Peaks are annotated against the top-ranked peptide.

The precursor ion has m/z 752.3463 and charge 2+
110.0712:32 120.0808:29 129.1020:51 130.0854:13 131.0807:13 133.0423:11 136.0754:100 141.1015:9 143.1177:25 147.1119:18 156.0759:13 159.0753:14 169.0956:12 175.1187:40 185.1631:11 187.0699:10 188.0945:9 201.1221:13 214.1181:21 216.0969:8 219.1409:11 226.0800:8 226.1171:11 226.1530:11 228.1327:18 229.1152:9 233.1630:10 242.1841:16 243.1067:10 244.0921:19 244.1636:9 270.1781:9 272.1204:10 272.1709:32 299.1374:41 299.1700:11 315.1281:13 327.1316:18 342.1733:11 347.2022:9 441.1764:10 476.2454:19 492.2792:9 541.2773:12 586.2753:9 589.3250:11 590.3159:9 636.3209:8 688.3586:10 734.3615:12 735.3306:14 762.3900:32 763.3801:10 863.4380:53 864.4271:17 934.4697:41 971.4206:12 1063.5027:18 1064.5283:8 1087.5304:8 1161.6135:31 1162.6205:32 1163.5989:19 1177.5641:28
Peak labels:
mz,ion
175.1187,y1+ +R
272.1709,y2+ +P
762.3900,y7+
863.4380,y8+ +T
934.4697,y9+ +A
1063.5027,y10+ +E
1177.5641,y11+ +N
327.1316,b2+ +YY
441.1764,b3+ +N
299.1374,a2+
216.0969,int. TGG
315.1281,int. NEA
136.0754,Y immonium
Interpretation: YYNEATGGNYVPR
Assignment confidence: high
Competing matches: none
PTMs: none
Elemental formula: C67H94N18O22
Share of listed intensity explained: 37%
Bond coverage: 7 of 12
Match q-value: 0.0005
Protein: Tubulin beta-4A chain (TUBB4A, P04350)
Position in protein: 50-62
Observed mass: 1502.678 Da
Specificity: one end was not made by the enzyme

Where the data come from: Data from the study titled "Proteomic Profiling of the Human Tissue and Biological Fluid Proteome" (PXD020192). The sample originates from Homo sapiens. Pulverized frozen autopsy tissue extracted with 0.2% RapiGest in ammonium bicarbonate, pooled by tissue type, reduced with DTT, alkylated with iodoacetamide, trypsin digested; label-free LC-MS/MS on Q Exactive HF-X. Sample conditions: material: frontal cortex; clinical group: normal. Cleaved with trypsin. Note that fragmentation was by HCD.